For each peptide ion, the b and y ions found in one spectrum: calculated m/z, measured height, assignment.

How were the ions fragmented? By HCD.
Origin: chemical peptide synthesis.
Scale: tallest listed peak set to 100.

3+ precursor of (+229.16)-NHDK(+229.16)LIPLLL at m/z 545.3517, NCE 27
132.102 (4) [y1+] 245.186 (11) [y2+] 455.323 (18) [y4+] 477.282 (2) [b4++] 533.824 (10) [b5++] 590.366 (100) [b6++] 596.299 (1) [b3+] 638.893 (2) [b7++] 695.435 (42) [b8++] 751.977 (12) [b9++]

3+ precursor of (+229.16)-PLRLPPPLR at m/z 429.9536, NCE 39
175.119 (70) [y1+] 241.658 (9) [y4++] 288.203 (2) [y2+] 290.184 (15) [y5++] 298.708 (100) [b3++] 327.223 (4) [b1+] 355.250 (96) [b4++] 385.256 (20) [y3+] 403.776 (34) [b5++] 424.777 (2) [y7++]
440.307 (26) [b2+] 452.303 (37) [b6++] 481.319 (2) [y8++] 482.309 (49) [y4+] 500.829 (20) [b7++] 557.371 (13) [b8++] 579.361 (92) [y5+] 596.408 (3) [b3+] 692.445 (23) [y6+]

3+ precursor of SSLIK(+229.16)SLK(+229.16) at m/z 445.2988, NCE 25
175.071 (10) [b2+] 288.155 (14) [b3+] 376.276 (71) [y1+] 379.752 (5) [b5++] 401.239 (4) [b4+] 423.268 (3) [b6++] 467.328 (100) [y4++] 479.810 (1) [b7++] 489.360 (19) [y2+] 523.871 (54) [y5++]
576.392 (57) [y3+] 580.413 (17) [y6++] 623.929 (2) [y7++] 758.497 (1) [b5+] 845.529 (3) [b6+]

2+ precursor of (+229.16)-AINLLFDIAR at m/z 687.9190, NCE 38
175.119 (56) [y1+] 246.156 (4) [y2+] 301.207 (38) [b1+] 359.240 (100) [y3+] 414.291 (21) [b2+] 474.267 (7) [y4+] 528.334 (32) [b3+] 621.336 (6) [y5+] 641.418 (55) [b4+] 734.420 (10) [y6+]
754.502 (31) [b5+] 847.504 (8) [y7+] 901.571 (7) [b6+] 961.547 (20) [y8+] 1016.598 (68) [b7+] 1074.631 (19) [y9+]

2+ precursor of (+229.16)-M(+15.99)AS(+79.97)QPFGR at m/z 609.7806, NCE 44
175.119 (100) [y1+] 232.140 (25) [y2+] 377.206 (18) [b1+] 379.209 (8) [y3+] 448.243 (11) [b2+] 476.262 (73) [y4+] 604.320 (23) [y5+]

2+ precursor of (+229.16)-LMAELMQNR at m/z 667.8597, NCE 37
175.119 (45) [y1+] 289.162 (10) [y2+] 343.254 (57) [b1+] 417.220 (10) [y3+] 474.295 (31) [b2+] 545.332 (23) [b3+] 548.261 (10) [y4+] 661.345 (35) [y5+] 674.374 (100) [b4+] 787.459 (74) [b5+]
790.388 (13) [y6+] 861.425 (27) [y7+] 918.499 (30) [b6+] 992.465 (59) [y8+] 1046.558 (11) [b7+]

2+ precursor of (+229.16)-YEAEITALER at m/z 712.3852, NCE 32
175.119 (100) [y1+] 304.162 (7) [y2+] 393.234 (35) [b1+] 417.246 (5) [y3+] 488.283 (8) [y4+] 522.276 (40) [b2+] 589.330 (11) [y5+] 593.313 (18) [b3+] 702.414 (34) [y6+] 722.356 (67) [b4+]
831.457 (13) [y7+] 835.440 (40) [b5+] 902.494 (47) [y8+] 936.488 (35) [b6+] 1007.525 (47) [b7+] 1031.537 (46) [y9+] 1120.609 (26) [b8+] 1249.651 (44) [b9+]

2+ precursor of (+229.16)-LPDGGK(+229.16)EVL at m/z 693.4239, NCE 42
132.102 (1) [y1+] 231.170 (4) [y2+] 343.254 (100) [b1+] 440.307 (3) [b2+] 513.821 (3) [b6++] 522.300 (2) [y8++] 555.334 (40) [b3+] 578.342 (17) [b7++] 612.355 (2) [b4+] 627.877 (6) [b8++]
669.377 (3) [b5+] 717.471 (6) [y4+] 774.492 (6) [y5+] 831.514 (55) [y6+] 946.541 (18) [y7+] 1043.593 (84) [y8+]

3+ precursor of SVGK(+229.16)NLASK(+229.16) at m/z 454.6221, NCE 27
187.108 (10) [b2+] 244.129 (3) [b3+] 358.219 (7) [b5++] 376.276 (16) [y1+] 414.761 (17) [b6++] 463.308 (73) [y2+] 534.345 (100) [y3+] 559.869 (5) [y6++] 588.379 (41) [y7++] 601.387 (10) [b4+]
647.429 (11) [y4+] 715.430 (4) [b5+] 761.472 (5) [y5+]

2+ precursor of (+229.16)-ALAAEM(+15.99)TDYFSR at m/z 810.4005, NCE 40
175.119 (45) [y1+] 262.151 (10) [y2+] 301.207 (75) [b1+] 409.219 (8) [y3+] 414.291 (50) [b2+] 485.328 (55) [b3+] 556.366 (43) [b4+] 572.283 (100) [y4+] 685.408 (42) [b5+] 687.310 (29) [y5+]
788.357 (11) [y6+] 1048.518 (3) [b8+] 1211.582 (2) [b9+]